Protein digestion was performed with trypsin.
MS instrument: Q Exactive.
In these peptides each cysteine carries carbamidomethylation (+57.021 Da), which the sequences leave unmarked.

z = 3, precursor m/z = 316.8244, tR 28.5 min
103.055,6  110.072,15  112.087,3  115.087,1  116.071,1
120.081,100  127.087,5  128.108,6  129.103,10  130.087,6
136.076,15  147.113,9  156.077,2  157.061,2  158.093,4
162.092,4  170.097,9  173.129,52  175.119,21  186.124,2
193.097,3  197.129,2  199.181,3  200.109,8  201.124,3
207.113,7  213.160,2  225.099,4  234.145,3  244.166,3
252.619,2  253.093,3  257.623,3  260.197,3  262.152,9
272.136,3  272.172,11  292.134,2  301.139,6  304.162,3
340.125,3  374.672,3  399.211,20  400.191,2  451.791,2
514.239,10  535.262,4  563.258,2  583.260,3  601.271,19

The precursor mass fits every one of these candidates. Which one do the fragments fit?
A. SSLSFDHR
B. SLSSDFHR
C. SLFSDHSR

SLFSDHSR, candidate C.

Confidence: 99%
Explained peaks: 175.119: y1 | 262.152: y2 | 399.211: y3 | 200.109: y3++ | 514.239: y4 | 257.623: y4++ | 601.271: y5 | 301.139: y5++ | 374.672: y6++ | 201.124: b2 | 158.093: y1-NH3 | 583.260: y5-H2O | 292.134: y5-H2O++ | 173.129: a2 | 225.099: HS internal | 253.093: DH internal | 340.125: SDH internal | 110.072: imm. H | 112.087: imm. R-NH3 | 120.081: imm. F